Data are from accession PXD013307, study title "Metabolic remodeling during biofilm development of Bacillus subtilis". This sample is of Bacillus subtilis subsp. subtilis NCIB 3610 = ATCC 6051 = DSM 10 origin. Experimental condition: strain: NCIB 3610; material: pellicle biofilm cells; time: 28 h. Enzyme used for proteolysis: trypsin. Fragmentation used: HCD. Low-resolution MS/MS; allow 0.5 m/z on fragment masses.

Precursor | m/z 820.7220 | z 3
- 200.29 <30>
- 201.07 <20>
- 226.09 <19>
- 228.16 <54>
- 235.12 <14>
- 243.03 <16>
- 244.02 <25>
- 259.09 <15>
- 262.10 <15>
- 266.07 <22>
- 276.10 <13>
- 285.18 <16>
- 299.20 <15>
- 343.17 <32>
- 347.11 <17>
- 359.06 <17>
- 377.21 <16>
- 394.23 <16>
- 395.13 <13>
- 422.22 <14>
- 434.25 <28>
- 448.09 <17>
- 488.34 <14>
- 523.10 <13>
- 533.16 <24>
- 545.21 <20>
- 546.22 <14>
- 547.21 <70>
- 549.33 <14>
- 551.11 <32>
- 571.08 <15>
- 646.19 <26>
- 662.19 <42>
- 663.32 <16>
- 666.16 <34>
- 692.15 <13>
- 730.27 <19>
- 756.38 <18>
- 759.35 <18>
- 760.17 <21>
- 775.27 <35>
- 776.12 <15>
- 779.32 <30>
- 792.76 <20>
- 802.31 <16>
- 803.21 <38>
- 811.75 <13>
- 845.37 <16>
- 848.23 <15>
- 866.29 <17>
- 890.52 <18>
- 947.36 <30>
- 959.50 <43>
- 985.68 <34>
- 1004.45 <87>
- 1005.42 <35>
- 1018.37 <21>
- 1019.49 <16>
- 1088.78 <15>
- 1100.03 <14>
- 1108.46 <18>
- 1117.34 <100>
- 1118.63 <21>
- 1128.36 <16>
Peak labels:
| m/z | ion |
|---|---|
| 262.10 | y_2 +DK |
| 533.16 | y_4 +RD |
| 646.19 | y_5 +I |
| 759.35 | y_6 +I |
| 1018.37 | y_8 +C[Carbamidomethyl]V |
| 545.21 | y_9(2+) +A |
| 244.02 | b_2 +RS |
| 359.06 | b_3 +D |
| 666.16 | b_6 +GSY |
| 779.32 | b_7 +I |
| 866.29 | b_8 +S |
| 1128.36 | b_10 +FD |
| 792.76 | b_14-H2O(2+) |
| 1100.03 | b_19(2+) or y_19-H2O(2+) |
| 1019.49 | y_8 isotope |
Peptide: RSDGSYISFDENAC[Carbamidomethyl]VIIRDDK
Confidence: secure, 99%
Modifications: carbamidomethylation on C14 | Calculated mass: 2459.1387 Da | Backbone bonds with an ion: 12 of 20 | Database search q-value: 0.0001 | Source protein: Large ribosomal subunit protein uL14 (rplN, P12875) | Position in protein: 71-91 | Species: Bacillus subtilis | Residues whose order the peaks leave open: R1-S2, G4-Y6, F9-D10, E11-N12, C14-V15, R18-D19, D20-K21